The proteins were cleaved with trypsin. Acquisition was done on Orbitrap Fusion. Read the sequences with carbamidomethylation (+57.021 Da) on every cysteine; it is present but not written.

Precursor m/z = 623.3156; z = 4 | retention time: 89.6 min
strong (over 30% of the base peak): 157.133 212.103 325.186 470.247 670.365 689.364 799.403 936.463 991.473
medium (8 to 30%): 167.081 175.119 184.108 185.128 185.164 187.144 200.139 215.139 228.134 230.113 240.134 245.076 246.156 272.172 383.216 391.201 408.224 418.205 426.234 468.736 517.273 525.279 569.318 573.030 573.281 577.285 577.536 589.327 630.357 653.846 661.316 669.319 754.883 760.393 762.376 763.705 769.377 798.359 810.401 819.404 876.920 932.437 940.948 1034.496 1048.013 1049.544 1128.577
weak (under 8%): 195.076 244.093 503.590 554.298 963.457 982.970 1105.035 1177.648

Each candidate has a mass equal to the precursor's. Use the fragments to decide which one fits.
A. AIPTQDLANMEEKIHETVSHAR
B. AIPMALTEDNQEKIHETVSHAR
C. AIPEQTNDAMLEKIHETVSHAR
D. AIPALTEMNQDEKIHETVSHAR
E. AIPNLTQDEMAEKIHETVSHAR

E - AIPNLTQDEMAEKIHETVSHAR. Matched b and y fragment ions: 17 for A, 17 for B, 17 for C, 17 for D and 26 for E.

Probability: 99%
Fragment annotation: y(1) (175.119) | y(2) (246.156) | y(3) (383.216) | y(4) (470.247) | y(5) (569.318) | y(6) (670.365) | y(7) (799.403) | y(8) (936.463) | y(8) 2+ (468.736) | y(9) (1049.544) | y(9) 2+ (525.279) | y(10) (1177.648) | y(10) 2+ (589.327) | y(11) 2+ (653.846) | y(12) 2+ (689.364) | y(13) 2+ (754.883) | y(13) 3+ (503.590) | y(14) 2+ (819.404) | y(15) 2+ (876.920) | y(16) 2+ (940.948) | y(17) 2+ (991.473) | y(17) 3+ (661.316) | y(18) 2+ (1048.013) | y(19) 2+ (1105.035) | y(20) 3+ (769.377) | y(20) 4+ (577.285) | b(2) (185.128) | y(7)-H2O 2+ (391.201) | y(14)-H2O 2+ (810.401) | y(16)-NH3 2+ (932.437) | a(2) (157.133) | PN-CO internal (184.108) | LT-CO internal (187.144) | NL-CO internal (200.139) | PN internal (212.103) | LT internal (215.139) | NL internal (228.134) | TQ internal (230.113) | QD internal (244.093) | DE internal (245.076) | IPN internal (325.186) | PNLT internal (426.234) | PNLTQD internal (669.319) | y(20) 4+ isotope (577.536)